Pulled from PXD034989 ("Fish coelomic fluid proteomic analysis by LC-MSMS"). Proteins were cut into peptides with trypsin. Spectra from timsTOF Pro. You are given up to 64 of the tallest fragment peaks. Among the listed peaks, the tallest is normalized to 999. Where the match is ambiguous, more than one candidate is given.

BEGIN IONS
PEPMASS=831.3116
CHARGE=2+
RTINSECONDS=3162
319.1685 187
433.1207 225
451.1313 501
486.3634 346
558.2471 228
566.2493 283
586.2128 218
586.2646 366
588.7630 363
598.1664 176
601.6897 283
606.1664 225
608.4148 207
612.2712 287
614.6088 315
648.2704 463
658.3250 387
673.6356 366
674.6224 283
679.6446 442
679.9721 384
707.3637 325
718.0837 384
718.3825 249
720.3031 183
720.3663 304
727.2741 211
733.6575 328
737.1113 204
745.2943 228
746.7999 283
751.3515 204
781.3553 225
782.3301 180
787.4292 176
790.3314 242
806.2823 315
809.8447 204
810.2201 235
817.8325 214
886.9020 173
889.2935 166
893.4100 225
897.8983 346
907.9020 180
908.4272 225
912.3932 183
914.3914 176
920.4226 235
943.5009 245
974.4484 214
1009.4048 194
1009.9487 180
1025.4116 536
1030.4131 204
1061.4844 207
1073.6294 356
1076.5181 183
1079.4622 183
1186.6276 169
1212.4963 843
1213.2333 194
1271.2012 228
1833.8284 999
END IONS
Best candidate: DGMM(ox)WDC(cam)TC(cam)IGSGR
Conf.: more likely than not
Not ruled out: DGM(ox)MWDC(cam)TC(cam)IGSGR (less likely)
Too few site-determining ions to place the modification firmly.
Protein match: Fibronectin (fn1b, A0A8C9ZX75)
Explained peaks for the first candidate:
  319.1685 y(3)
  433.1207 b(4)-H2O
  451.1313 b(4)
  745.2943 y(12)++
  1025.4116 y(9)